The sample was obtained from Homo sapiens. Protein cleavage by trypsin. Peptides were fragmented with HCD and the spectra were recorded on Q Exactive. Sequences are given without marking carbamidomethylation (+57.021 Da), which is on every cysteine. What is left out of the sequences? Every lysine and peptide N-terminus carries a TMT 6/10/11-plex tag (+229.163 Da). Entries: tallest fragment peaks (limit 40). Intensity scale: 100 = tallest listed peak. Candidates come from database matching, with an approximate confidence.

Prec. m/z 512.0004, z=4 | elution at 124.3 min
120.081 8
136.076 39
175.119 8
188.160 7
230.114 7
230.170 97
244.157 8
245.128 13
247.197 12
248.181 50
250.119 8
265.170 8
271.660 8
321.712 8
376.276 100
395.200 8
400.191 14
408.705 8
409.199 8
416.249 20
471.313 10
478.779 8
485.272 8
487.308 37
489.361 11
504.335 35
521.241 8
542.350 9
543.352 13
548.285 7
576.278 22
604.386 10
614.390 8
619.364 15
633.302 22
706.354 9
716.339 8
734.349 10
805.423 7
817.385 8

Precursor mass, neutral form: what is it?
Neutral mass: 2043.972 Da; formula: (m/z − 1.00728) × 4.

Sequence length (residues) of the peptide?
Number of residues: 13.

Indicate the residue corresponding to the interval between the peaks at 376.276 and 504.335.
The two peaks differ by 128.059; this matches glutamine (Q), residue mass 128.059.

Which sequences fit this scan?
WCGTTQNYDADQK (99%)

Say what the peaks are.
{"Imm-Y": 136.076, "internal TQ": 230.114, "cleaved tag": 230.170, "y2-NH3^2+": 244.157, "y1": 376.276, "b1": 416.249, "y2-NH3": 487.308, "y2": 504.335, "a2": 548.285, "b2": 576.278, "y3": 619.364, "b3": 633.302, "a4": 706.354, "b4-H2O": 716.339, "b4": 734.349, "y5": 805.423, "b5-H2O": 817.385}

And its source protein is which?
Fibronectin (FN1, P02751), residues 445 to 457.

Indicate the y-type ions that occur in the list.
y1, y2, y3 and y5.

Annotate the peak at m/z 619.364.
m/z 619.364 is y3: the last 3 residues (DQK), charge 1+.

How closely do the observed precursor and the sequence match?
Error in ppm: 0.0 (calculated m/z 512.0004).